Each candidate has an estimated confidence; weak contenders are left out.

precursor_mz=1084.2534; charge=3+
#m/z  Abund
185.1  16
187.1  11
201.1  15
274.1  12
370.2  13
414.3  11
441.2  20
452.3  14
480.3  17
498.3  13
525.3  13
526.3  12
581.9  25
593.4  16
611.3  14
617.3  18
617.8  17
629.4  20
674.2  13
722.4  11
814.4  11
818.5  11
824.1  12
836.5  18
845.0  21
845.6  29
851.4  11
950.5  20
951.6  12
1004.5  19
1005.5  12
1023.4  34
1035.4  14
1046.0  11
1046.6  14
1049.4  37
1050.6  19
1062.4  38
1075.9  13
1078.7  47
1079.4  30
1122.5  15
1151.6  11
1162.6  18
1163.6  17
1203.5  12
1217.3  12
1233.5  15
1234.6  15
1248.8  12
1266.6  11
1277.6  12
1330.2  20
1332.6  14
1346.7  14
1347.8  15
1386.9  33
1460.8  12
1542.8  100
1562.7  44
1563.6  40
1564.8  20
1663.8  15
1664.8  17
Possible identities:
  ALTGHLEEVVLALLKTPAQFDADELRAAMK | 98%
Modified residues: none
Calculated mass: 3249.7431 Da
Share of listed intensity explained: 36%
Backbone bonds with an ion: 15 of 29
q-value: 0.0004
Source protein: Annexin A1 (ANXA1, P04083)
Taxon: Homo sapiens
Neutral mass: 3249.738 Da
Residues whose order the peaks leave open: A1-L2, T3-H5, L14-K15, P17-Q19, F20-D21, A22-D23, E24-K30
Explained peaks:
- y7+, 818.5
- y9+, 1004.5
- y11+, 1266.6
- y14+, 1562.7
- y15+, 1663.8
- b2+, 185.1
- b5+, 480.3
- b6+, 593.4
- b7+, 722.4
- b8+, 851.4
- b9+, 950.5
- b10+, 1049.4
- b10++, 525.3
- b11+, 1162.6
- b11++, 581.9
- b12++, 617.3
- b13+, 1346.7
- b16++, 845.0
- b23++, 1217.3
- b9+ iso1, 951.6
- y9+ iso1, 1005.5
- b13+ iso1, 1347.8
- y14+ iso1, 1563.6
- y15+ iso1, 1664.8

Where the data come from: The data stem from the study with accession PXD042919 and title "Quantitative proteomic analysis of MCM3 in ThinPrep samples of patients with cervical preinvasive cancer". Organism of origin: Homo sapiens. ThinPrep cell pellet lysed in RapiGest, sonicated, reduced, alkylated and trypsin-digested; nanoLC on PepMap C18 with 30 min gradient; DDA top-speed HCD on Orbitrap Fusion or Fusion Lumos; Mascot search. Protease used: trypsin. Fragment m/z values are accurate only to about 0.5.